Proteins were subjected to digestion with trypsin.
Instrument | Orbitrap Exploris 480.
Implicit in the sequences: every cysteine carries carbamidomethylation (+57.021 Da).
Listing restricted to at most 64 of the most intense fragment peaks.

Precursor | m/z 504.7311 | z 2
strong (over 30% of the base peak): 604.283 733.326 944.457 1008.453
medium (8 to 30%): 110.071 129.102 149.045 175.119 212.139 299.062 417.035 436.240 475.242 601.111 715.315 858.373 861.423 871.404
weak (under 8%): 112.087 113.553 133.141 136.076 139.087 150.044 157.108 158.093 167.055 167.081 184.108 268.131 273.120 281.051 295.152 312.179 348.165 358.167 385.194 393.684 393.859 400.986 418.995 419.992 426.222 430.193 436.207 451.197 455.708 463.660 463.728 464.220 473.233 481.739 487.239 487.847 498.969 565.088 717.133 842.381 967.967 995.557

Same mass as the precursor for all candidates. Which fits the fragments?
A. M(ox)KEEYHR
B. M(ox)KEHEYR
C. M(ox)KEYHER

Answer: A
b and y ions matched: 6 for A, 4 for B and 4 for C.

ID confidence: near certain
Peak assignments: Imm-H 110.07, Imm-R-NH3 112.09, Imm-Y 136.08, y1-H2O 157.11, y1-NH3 158.09, y1 175.12, b2-CH4SO 212.14, y2-NH3 295.15, y2 312.18, y3 475.24, y4 604.28, y5-H2O 715.32, y5 733.33, y6 861.42, prec 1008.45